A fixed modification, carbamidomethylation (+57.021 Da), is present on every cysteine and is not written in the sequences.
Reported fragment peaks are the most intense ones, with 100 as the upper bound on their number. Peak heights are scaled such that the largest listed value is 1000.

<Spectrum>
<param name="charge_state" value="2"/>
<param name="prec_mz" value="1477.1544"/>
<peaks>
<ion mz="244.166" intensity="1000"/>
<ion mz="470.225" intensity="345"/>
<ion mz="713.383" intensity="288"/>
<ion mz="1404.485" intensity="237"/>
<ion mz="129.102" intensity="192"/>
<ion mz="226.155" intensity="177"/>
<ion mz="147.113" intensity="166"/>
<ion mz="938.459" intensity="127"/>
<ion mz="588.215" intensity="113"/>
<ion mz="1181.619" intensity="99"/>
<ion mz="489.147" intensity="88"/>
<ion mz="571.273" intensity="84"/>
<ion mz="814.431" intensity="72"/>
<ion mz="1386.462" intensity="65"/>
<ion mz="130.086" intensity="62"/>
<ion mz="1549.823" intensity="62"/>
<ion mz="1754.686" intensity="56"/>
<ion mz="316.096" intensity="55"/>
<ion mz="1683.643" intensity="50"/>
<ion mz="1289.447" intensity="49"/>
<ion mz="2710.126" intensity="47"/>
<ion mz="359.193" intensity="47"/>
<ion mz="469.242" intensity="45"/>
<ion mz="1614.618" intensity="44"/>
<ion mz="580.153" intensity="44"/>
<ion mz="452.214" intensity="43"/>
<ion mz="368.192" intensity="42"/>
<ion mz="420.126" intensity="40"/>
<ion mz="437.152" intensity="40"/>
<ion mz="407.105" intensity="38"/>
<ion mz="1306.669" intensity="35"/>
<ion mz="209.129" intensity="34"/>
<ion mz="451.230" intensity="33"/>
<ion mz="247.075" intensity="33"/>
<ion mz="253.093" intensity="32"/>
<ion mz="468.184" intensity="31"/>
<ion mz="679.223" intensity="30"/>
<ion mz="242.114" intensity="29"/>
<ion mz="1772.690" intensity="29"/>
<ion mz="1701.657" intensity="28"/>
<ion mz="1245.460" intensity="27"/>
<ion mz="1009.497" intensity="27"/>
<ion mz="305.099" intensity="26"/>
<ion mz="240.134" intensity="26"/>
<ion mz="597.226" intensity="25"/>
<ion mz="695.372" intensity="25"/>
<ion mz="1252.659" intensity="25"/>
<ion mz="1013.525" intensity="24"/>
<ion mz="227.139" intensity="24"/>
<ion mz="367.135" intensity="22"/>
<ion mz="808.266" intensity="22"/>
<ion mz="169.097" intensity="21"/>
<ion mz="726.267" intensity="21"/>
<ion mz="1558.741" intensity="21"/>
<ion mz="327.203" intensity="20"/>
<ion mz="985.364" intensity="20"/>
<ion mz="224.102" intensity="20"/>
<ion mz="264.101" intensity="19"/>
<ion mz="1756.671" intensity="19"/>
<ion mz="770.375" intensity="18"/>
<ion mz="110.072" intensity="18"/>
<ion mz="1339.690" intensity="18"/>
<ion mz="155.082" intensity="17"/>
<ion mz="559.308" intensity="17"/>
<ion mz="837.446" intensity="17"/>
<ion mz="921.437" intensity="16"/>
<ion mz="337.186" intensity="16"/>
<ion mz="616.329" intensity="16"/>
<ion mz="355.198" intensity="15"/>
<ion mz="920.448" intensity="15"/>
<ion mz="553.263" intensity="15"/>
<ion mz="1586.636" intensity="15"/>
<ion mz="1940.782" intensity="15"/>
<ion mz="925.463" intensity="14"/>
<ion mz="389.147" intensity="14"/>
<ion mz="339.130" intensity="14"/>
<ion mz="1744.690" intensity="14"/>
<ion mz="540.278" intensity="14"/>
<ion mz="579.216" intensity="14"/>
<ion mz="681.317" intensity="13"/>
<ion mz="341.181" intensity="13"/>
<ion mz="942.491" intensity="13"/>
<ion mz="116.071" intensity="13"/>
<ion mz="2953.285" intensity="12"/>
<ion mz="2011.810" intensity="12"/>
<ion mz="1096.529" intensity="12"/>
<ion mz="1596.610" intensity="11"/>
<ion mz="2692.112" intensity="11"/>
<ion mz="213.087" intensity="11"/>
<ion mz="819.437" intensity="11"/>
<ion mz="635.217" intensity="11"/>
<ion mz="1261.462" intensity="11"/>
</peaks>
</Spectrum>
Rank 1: [Acetyl]-MMDCVEETNHDPLSAPAAQTPGSIDPK
Confidence: confident
Mods: acetylation on the N-terminus | Formula: C122H193N33O46S3 | Precursor mass error: +0.1 ppm | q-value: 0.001 | Protein match: Sorting nexin-6 isoform X3 (LOC118280197, A0A9R0F0F1) | Taxon: Spodoptera frugiperda | Precursor neutral mass: 2952.294 Da | Order not shown by the fragments: M1-M2, E7-D11, P12-L13, P16-A17, S23-I24
Matched peaks:
mz,ion
110.07,H immonium
129.10,y1-H2O
130.09,y1-NH3
147.11,y1
155.08,int PG
169.10,int AP
213.09,int DP
224.10,int PGS-H2O
226.16,y2-H2O
227.14,y2-NH3
240.13,int APA
242.11,int PGS
244.17,y2
247.08,int MD
253.09,int HD
305.10,b2
341.18,y3-H2O
355.20,int PGSI
359.19,y3
367.14,int NHD
368.19,int PAAQ
389.15,int CVE
407.11,int MDC
420.13,b3
468.18,int TNHD
469.24,int PAAQT
470.23,int PGSID
559.31,y5
580.15,b4
616.33,y6
679.22,b5
695.37,y7-H2O
713.38,y7
808.27,b6
814.43,y8
925.46,y9-NH3
942.49,y9
1013.53,y10
1181.62,y12
1252.66,y13
1339.69,y14
1404.49,b11
1549.82,y16
1586.64,a13
1596.61,b13-H2O
1614.62,b13
1683.64,b14-H2O
1701.66,b14
1744.69,a15
1754.69,b15-H2O
1772.69,b15
1940.78,b17
2011.81,b18
2692.11,b25-H2O
2710.13,b25
2953.29,precursor

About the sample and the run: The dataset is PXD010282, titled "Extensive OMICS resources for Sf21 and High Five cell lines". Species listed for the study: Spodoptera frugiperda and Trichoplusia ni. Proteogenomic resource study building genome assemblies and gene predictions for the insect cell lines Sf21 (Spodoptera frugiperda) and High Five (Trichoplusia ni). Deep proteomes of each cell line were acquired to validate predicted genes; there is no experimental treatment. Experimental condition: strain: Sf21; material: cells; extract: tryptic peptides, high pH reversed-phase prefractionated; method: MaxQuant Andromeda peak list, HCD FTMS. The protease used was trypsin. Fragments with a clear isotope pattern were recalculated as singly charged ions.